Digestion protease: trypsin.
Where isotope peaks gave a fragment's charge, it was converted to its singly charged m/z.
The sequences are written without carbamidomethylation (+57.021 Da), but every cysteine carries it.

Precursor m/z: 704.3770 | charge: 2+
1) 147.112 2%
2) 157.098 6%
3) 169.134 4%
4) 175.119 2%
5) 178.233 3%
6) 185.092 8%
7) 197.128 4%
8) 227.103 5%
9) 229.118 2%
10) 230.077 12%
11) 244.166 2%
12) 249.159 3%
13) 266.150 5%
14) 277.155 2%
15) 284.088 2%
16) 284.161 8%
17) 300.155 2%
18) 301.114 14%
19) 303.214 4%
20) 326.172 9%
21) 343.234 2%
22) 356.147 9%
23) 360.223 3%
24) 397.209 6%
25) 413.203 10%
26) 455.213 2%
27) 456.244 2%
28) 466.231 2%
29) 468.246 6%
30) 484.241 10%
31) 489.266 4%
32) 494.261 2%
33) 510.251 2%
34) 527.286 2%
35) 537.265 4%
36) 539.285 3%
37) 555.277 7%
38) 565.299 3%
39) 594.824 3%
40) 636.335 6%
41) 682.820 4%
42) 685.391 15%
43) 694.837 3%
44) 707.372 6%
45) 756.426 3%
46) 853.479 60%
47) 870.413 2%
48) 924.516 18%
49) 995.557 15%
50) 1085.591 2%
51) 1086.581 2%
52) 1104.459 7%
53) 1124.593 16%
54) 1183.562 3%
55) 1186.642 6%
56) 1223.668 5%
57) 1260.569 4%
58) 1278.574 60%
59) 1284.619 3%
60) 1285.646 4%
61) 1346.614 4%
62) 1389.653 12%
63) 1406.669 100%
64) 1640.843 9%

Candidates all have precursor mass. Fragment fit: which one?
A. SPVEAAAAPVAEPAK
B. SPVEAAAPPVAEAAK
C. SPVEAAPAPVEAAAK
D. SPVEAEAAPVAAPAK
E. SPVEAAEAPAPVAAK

Choice C, SPVEAAPAPVEAAAK. Ion types: b and y; matched: 11 for A, 13 for B, 15 for C, 9 for D and 11 for E.

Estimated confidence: very high
Interpreted peaks:
147.112,y1
157.098,a2
185.092,b2
266.150,b3-H2O
284.161,b3
300.155,internal VEA
326.172,internal PVE
360.223,y4
397.209,internal PVEA
413.203,b4
456.244,a5
466.231,b5-H2O
468.246,internal PVEAA
484.241,b5
489.266,y5
494.261,internal PAPVE
527.286,a6
537.265,b6-H2O
539.285,internal PVEAAA
555.277,b6
565.299,internal PVEAAP
685.391,y7
756.426,y8
853.479,y9
924.516,y10
995.557,y11
1124.593,y12
1223.668,y13